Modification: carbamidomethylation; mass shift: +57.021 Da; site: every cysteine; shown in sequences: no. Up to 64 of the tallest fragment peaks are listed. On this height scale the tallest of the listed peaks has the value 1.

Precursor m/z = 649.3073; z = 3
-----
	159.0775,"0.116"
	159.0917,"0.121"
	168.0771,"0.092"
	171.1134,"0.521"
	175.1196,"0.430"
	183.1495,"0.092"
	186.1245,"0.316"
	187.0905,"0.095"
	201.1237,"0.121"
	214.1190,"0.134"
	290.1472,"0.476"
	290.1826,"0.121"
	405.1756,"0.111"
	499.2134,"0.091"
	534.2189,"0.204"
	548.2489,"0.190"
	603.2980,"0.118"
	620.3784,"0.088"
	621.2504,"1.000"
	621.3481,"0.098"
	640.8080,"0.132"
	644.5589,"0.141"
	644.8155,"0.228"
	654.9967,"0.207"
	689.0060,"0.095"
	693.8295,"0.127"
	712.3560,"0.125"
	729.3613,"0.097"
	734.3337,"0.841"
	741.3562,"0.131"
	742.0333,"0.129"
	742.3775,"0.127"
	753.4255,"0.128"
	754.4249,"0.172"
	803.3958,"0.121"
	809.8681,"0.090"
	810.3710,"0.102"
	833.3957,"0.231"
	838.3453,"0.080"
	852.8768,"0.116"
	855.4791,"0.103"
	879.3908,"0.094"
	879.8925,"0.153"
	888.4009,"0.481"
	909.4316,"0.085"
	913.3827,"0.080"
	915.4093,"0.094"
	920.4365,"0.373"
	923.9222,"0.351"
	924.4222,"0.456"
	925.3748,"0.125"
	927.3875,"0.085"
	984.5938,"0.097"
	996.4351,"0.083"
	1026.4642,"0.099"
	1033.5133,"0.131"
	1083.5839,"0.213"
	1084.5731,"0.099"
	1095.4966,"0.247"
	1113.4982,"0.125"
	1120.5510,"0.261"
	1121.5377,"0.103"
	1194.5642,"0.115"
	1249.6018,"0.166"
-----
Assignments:
  175.1196 y1
  290.1472 y2
  405.1756 y3
  534.2189 y4
  621.2504 y5
  734.3337 y6
  833.3957 y7
  920.4365 y8
  1033.5133 y9
  1120.5510 y10
  1249.6018 y11
  693.8295 y12++
  729.3613 y13++
  852.8768 y15++
  888.4009 y16++
  923.9222 y17++
  171.1134 b2
  913.3827 b9
  1026.4642 b10
  1113.4982 b11
  879.3908 y16-H2O++
  879.8925 y16-NH3++
  915.4093 y17-NH3++
  1095.4966 b11-H2O
  548.2489 b11-H2O++
  1194.5642 b12-H2O
  159.0775 AS internal
  201.1237 SL internal
  924.4222 y17++ isotope
ID: VAASCAHESLSVLSEDDR
Reliability: probable
Modified residues: only the fixed ones
Share of listed intensity explained: 64%
Backbone bonds with an ion: 16 of 17
Observed mass: 1944.900 Da

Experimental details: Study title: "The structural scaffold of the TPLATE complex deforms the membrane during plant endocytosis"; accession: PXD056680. This one is from Arabidopsis thaliana. Proteins were digested with trypsin.